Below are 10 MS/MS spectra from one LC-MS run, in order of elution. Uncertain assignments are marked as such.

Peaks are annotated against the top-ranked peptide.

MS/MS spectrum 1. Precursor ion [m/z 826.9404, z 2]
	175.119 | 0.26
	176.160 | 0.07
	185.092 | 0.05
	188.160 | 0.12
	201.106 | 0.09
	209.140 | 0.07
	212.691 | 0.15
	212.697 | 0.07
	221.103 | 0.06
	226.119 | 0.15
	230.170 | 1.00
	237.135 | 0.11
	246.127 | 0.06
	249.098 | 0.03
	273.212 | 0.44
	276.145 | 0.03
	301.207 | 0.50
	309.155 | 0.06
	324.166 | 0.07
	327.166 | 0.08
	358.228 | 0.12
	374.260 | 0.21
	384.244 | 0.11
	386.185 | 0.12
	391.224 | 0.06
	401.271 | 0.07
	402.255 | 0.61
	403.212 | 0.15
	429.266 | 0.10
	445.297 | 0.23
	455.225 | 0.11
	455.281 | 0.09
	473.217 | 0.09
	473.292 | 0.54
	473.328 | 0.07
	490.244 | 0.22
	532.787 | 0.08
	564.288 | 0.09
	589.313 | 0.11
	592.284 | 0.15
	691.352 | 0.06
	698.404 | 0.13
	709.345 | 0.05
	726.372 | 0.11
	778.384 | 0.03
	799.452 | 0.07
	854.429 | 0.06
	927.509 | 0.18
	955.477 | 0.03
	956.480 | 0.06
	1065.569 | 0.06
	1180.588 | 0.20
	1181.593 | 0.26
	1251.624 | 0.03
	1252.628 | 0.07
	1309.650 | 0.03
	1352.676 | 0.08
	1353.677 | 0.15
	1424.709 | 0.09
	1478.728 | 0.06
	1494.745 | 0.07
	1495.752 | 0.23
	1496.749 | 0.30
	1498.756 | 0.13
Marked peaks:
175.119: y1
403.212: y3
490.244: y4
589.313: y5
726.372: y6
854.429: y7
955.477: y8
1180.588: y10
1251.624: y11
1352.676: y12
301.207: b1
402.255: b2
473.292: b3
698.404: b5
799.452: b6
927.509: b7
532.787: b8^2
386.185: y3-NH3
473.217: y4-NH3
709.345: y6-NH3
384.244: b2-H2O
455.281: b3-H2O
273.212: a1
374.260: a2
445.297: a3
185.092: internal SP
209.140: internal HV-CO
226.119: internal PQ
237.135: internal HV
309.155: internal PQT-H2O
324.166: internal HVS
327.166: internal PQT
455.225: internal PQTQ
592.284: internal PQTQH
691.352: internal PQTQHV
230.170: tag ion
1181.593: y10 isotope
Best hit: (+229.16)-ATAPQTQHVSPMR
Match probability: 0.99
Matched intensity: 73%

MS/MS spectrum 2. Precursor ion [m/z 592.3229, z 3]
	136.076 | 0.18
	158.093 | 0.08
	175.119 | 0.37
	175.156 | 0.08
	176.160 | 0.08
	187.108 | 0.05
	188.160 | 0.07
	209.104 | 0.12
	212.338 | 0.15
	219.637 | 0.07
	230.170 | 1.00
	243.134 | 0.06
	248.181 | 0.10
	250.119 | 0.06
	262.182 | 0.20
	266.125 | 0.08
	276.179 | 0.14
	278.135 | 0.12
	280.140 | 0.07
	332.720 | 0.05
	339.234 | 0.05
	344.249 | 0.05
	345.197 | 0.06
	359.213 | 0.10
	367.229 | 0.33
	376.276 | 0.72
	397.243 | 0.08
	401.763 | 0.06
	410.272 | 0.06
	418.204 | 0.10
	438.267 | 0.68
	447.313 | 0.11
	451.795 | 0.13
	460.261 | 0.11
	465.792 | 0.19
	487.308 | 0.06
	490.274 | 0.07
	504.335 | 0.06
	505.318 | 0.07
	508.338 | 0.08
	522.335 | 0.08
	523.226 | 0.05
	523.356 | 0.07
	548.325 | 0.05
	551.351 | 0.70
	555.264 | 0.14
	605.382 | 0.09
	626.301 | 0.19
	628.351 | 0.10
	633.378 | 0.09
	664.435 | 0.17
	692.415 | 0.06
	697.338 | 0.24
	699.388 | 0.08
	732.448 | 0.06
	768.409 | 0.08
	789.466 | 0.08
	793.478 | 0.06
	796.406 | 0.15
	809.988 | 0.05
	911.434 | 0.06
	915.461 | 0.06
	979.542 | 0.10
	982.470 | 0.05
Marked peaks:
175.119: y1
418.204: y3
555.264: y4
278.135: y4^2
626.301: y5
697.338: y6
796.406: y7
911.434: y8
982.470: y9
367.229: b1
438.267: b2
219.637: b2^2
551.351: b3
276.179: b3^2
664.435: b4
332.720: b4^2
793.478: b5
397.243: b5^2
979.542: b7
490.274: b7^2
158.093: y1-NH3
339.234: a1
410.272: a2
523.356: a3
209.104: internal AH
243.134: internal LE
266.125: internal HQ
280.140: internal AAH
230.170: tag ion
Best hit: (+229.16)-HALLEADVAAHQDR
Match probability: 0.90
Matched intensity: 59%

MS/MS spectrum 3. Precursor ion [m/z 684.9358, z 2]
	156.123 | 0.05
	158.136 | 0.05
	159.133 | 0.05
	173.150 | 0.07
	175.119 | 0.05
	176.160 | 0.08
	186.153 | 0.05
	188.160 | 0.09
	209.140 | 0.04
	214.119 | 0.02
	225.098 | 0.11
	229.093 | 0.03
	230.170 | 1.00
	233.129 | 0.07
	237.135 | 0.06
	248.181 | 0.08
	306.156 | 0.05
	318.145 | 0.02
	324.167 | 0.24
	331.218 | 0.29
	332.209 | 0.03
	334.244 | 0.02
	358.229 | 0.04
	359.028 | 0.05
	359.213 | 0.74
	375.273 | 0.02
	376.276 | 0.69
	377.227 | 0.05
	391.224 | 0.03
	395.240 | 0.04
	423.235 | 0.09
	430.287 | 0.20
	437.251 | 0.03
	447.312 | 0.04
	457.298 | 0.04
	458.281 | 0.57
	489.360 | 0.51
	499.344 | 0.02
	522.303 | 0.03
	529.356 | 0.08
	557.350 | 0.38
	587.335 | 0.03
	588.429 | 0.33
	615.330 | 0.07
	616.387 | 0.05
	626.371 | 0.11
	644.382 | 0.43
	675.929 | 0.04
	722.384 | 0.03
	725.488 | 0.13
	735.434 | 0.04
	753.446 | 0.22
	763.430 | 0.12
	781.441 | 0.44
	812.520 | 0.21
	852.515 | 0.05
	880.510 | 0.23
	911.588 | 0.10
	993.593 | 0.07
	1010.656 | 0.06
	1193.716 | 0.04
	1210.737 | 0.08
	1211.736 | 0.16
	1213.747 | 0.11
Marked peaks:
376.276: y1
489.360: y2
588.429: y3
725.488: y4
812.520: y5
911.588: y6
1010.656: y7
359.213: b1
458.281: b2
557.350: b3
644.382: b4
781.441: b5
391.224: b5^2
880.510: b6
993.593: b7
626.371: b4-H2O
763.430: b5-H2O
331.218: a1
430.287: a2
529.356: a3
616.387: a4
753.446: a5
852.515: a6
675.929: parent-H2O^2
209.140: internal HV-CO
225.098: internal SH
237.135: internal HV
306.156: internal VSH-H2O
324.167: internal VSH
423.235: internal VVSH
437.251: internal SHVI
230.170: tag ion
Best hit: (+229.16)-EVVSHVIK(+229.16)
Match probability: 0.99
Matched intensity: 82%

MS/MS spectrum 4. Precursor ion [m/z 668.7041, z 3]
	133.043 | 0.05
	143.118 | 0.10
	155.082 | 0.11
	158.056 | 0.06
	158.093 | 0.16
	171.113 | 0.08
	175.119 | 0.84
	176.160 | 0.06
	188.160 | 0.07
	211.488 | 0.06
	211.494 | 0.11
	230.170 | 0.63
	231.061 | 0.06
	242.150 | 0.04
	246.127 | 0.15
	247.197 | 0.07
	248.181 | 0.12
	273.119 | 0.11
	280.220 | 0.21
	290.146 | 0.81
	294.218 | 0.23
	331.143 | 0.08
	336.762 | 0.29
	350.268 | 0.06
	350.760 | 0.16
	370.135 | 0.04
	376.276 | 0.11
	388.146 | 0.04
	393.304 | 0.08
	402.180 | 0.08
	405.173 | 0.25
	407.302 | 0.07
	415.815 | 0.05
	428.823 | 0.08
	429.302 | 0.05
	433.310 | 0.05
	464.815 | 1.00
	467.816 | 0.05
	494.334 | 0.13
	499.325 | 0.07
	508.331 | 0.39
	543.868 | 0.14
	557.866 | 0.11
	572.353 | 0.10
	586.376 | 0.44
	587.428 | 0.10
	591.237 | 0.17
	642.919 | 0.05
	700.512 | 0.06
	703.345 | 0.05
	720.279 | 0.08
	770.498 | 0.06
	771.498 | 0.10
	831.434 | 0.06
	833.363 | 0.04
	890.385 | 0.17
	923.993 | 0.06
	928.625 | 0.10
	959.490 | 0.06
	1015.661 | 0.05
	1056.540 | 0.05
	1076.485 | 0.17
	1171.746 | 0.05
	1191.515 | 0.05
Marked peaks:
175.119: y1
290.146: y2
405.173: y3
591.237: y5
720.279: y6
833.363: y7
890.385: y8
1076.485: y10
1191.515: y11
587.428: b1
294.218: b1^2
700.512: b2
350.760: b2^2
407.302: b3^2
928.625: b4
464.815: b4^2
1015.661: b5
508.331: b5^2
557.866: b6^2
1171.746: b7
586.376: b7^2
642.919: b8^2
158.093: y1-NH3
273.119: y2-NH3
388.146: y3-NH3
499.325: b5-H2O^2
143.118: internal GI-CO
171.113: internal GI
231.061: internal DD
230.170: tag ion
Best hit: (+229.16)-K(+229.16)ILDSVGIEADDDR
Match probability: 0.99
Matched intensity: 69%

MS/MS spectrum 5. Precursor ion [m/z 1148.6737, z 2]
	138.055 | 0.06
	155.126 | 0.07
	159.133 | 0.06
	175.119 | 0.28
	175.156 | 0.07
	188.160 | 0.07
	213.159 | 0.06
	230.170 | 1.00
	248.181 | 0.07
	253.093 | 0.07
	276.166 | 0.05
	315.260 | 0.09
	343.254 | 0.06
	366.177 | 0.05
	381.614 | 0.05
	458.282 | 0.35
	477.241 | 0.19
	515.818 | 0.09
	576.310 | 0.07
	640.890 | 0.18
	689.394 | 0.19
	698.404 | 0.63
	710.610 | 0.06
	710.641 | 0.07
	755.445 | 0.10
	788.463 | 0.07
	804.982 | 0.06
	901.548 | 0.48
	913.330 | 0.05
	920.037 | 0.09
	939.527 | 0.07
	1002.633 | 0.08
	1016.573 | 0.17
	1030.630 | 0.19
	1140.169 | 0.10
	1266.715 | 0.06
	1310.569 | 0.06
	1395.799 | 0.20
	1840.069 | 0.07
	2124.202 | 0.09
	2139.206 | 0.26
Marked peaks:
175.119: y1
276.166: y2
477.241: y5
576.310: y6
689.394: y7
788.463: y8
901.548: y9
1016.573: y10
1266.715: y12
920.037: y15^2
343.254: b1
458.282: b2
1030.630: b5
1395.799: b8
698.404: b8^2
315.260: a1
1002.633: a5
1140.169: parent-NH3^2
213.159: internal IV
253.093: internal HD
366.177: internal IHD
230.170: tag ion
Best hit: (+229.16)-LDK(+229.16)SQIHDIVLVGGSTR
Match probability: 0.99
Matched intensity: 74%

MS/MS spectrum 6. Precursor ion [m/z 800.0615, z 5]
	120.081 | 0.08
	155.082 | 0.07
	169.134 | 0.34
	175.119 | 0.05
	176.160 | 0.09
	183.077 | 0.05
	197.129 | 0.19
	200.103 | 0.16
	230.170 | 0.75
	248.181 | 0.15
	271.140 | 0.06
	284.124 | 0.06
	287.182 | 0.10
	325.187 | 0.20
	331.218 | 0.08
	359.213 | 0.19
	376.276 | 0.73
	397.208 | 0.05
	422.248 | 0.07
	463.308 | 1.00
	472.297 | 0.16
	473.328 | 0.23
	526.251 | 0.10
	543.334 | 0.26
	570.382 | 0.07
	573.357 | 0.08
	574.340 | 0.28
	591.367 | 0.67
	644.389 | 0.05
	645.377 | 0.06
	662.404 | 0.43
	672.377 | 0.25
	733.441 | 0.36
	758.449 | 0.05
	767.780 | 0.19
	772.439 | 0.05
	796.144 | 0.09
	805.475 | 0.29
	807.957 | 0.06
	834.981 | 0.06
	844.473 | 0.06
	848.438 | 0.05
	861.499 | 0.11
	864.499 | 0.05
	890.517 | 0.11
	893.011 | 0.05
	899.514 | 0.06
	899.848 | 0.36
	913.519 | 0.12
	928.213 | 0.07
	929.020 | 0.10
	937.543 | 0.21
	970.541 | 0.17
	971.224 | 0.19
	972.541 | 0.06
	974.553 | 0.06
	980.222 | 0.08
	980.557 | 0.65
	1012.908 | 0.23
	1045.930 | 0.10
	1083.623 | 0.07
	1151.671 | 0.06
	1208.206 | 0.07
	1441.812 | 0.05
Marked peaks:
376.276: y1
463.308: y2
591.367: y3
662.404: y4
733.441: y5
861.499: y6
359.213: b1
472.297: b2
543.334: b3
672.377: b4
913.519: b6
970.541: b7
1083.623: b8
972.541: b14^2
767.780: b15^3
805.475: b16^3
899.848: b19^3
937.543: b20^3
980.557: b21^3
1012.908: b22^3
1045.930: b23^3
573.357: y3-H2O
574.340: y3-NH3
287.182: y3-H2O^2
644.389: y4-H2O
645.377: y4-NH3
844.473: y6-NH3
422.248: y6-H2O^2
331.218: a1
155.082: internal PG
169.134: internal PV-CO
197.129: internal PV
200.103: internal QA
271.140: internal QAA
284.124: internal PGE
325.187: internal PVQ
397.208: internal LPGE
526.251: internal PGELE
230.170: tag ion
Best hit: (+229.16)-ELAEQLGLSTGEK(+229.16)EK(+229.16)LPGELEPVQAAQSK(+229.16)
Match probability: 0.99
Matched intensity: 82%

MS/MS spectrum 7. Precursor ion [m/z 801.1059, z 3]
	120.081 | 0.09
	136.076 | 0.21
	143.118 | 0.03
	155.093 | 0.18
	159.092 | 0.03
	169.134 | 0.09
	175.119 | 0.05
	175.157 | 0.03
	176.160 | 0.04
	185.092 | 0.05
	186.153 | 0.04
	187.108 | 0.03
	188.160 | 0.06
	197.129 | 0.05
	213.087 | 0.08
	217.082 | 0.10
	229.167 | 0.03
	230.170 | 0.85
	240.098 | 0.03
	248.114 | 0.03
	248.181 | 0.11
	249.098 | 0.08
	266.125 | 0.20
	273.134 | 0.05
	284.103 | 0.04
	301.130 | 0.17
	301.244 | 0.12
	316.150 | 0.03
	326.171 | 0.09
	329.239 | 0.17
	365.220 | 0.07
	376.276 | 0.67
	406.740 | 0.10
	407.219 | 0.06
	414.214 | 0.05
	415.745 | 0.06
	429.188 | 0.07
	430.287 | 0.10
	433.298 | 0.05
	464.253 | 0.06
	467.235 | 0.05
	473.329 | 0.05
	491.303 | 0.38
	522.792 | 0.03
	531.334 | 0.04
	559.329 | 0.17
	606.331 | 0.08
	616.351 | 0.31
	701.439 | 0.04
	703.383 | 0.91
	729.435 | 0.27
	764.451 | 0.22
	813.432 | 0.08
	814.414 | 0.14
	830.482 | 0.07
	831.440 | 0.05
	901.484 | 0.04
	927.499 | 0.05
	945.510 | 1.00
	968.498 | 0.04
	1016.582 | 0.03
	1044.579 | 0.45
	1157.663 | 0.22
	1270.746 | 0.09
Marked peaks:
376.276: y1
491.303: y2
606.331: y3
703.383: y4
831.440: y5
968.498: y6
329.239: b1
430.287: b2
559.329: b3
616.351: b4
729.435: b5
830.482: b6
945.510: b7
1044.579: b8
1157.663: b9
1270.746: b10
813.432: y5-H2O
814.414: y5-NH3
407.219: y5-H2O^2
927.499: b7-H2O
301.244: a1
531.334: a3
701.439: a5
1016.582: a8
185.092: internal PD-CO
213.087: internal PD
217.082: internal TD
266.125: internal HQ
273.134: internal YH-CO
301.130: internal YH
316.150: internal TDV
414.214: internal LYH
429.188: internal YHQ
136.076: Y immonium
230.170: tag ion
Best hit: (+229.16)-VTEGLTDVILYHQPDDK(+229.16)
Match probability: 0.99
Matched intensity: 80%

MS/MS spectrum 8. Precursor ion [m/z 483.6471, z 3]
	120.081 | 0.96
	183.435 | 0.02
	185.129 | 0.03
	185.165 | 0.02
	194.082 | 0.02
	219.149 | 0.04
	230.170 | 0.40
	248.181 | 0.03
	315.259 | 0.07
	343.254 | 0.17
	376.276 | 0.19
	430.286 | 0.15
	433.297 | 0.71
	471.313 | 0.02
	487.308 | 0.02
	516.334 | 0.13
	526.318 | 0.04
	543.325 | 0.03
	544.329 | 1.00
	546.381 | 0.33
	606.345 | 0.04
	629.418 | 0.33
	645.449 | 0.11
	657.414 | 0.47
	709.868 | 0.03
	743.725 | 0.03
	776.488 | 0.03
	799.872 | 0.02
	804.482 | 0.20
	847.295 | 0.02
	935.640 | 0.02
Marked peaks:
376.276: y1
433.297: y2
546.381: y3
645.449: y4
343.254: b1
430.286: b2
544.329: b3
657.414: b4
804.482: b5
526.318: b3-H2O
315.259: a1
516.334: a3
629.418: a4
776.488: a5
120.081: F immonium
230.170: tag ion
Best hit: (+229.16)-LSNIFVIGK(+229.16)
Match probability: 0.99
Matched intensity: 93%

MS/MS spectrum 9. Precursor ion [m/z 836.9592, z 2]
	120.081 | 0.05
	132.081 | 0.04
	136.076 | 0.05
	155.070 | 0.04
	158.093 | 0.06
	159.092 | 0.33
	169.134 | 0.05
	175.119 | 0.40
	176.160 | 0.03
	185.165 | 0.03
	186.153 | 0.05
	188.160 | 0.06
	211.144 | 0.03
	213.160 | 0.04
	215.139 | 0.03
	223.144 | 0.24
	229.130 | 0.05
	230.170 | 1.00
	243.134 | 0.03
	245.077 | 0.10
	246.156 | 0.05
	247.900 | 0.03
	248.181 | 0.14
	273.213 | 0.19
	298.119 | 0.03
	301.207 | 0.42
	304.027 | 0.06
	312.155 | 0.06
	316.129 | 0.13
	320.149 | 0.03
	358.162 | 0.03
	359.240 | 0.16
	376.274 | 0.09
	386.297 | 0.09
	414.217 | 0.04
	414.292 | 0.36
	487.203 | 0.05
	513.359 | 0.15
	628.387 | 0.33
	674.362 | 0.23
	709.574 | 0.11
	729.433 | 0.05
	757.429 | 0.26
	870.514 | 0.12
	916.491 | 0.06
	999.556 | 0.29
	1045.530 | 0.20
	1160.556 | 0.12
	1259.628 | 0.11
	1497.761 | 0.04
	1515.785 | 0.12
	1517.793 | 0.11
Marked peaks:
175.119: y1
246.156: y2
359.240: y3
674.362: y5
916.491: y7
1045.530: y8
1160.556: y9
1259.628: y10
301.207: b1
414.292: b2
513.359: b3
628.387: b4
757.429: b5
870.514: b6
999.556: b7
158.093: y1-NH3
229.130: y2-NH3
273.213: a1
386.297: a2
729.433: a5
185.165: internal LV-CO
213.160: internal LV
215.139: internal EL-CO
243.134: internal EL
245.077: internal DE
298.119: internal EW-H2O
316.129: internal EW
358.162: internal DEL
487.203: internal DELE
159.092: W immonium
230.170: tag ion
Best hit: (+229.16)-ALVDELEWEIAR
Match probability: 0.99
Matched intensity: 79%

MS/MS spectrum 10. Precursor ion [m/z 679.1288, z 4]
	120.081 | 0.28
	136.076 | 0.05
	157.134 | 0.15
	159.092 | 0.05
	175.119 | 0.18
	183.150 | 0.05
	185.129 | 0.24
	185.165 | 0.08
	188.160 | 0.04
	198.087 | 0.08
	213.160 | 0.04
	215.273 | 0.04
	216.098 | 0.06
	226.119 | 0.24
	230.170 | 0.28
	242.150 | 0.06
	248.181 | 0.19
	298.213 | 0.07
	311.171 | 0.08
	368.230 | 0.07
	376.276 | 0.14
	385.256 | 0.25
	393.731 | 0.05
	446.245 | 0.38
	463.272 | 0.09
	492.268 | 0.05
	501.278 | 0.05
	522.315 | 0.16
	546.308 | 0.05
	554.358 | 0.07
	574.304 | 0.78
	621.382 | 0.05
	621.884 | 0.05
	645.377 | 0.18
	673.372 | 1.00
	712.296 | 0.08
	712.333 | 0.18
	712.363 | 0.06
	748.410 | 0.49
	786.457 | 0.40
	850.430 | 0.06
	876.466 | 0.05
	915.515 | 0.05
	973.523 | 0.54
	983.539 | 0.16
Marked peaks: no assignments
Best hit: no peptide assigned

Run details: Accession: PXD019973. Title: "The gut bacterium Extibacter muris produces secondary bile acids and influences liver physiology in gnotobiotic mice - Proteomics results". This one is from Mus musculus. Liver lysed in urea/CHAPS buffer, desalted, TMT-10-plex labelled; nano-UPLC (C18, 150 min gradient) on Q Exactive HF; search against mouse UniProt in ProteomeDiscoverer 2.2. Sample details: material: liver. Cleavage enzyme: trypsin. The instrument was Q Exactive HF.